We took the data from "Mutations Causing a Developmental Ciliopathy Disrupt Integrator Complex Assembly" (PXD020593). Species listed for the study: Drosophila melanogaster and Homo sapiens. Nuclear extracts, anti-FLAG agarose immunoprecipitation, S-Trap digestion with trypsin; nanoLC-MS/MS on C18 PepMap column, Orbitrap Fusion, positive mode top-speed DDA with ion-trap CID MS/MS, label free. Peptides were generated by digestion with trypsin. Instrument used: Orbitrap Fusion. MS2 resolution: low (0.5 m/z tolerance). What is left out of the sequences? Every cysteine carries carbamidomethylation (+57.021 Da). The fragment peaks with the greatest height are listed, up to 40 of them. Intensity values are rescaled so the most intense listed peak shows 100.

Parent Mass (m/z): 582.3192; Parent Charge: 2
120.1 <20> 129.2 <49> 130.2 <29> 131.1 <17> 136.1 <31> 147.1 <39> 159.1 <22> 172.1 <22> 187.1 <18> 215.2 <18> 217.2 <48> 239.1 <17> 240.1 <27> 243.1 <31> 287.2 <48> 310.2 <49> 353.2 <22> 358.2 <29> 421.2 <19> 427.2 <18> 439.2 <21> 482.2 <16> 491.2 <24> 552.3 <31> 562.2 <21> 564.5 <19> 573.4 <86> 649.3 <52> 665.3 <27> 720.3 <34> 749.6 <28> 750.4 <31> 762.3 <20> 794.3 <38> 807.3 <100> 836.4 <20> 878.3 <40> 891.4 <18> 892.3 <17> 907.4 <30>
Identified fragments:
147.1 y(1)
310.2 y(2)
439.2 y(3)
552.3 y(4)
665.3 y(5)
794.3 y(6)
907.4 y(7)
421.2 y(3)-H2O
239.1 b(2)-H2O
240.1 b(2)-NH3
353.2 b(3)-NH3
482.2 b(4)-NH3
836.4 b(7)-H2O
573.4 parent-H2O++
136.1 Y immonium
Match: QQIEILEYK
ID confidence: 99%
Not ruled out: nothing close
Elemental formula: C53H86N12O17
Source protein: Coilin (coil, A1Z7A8)
Measured neutral mass: 1162.624 Da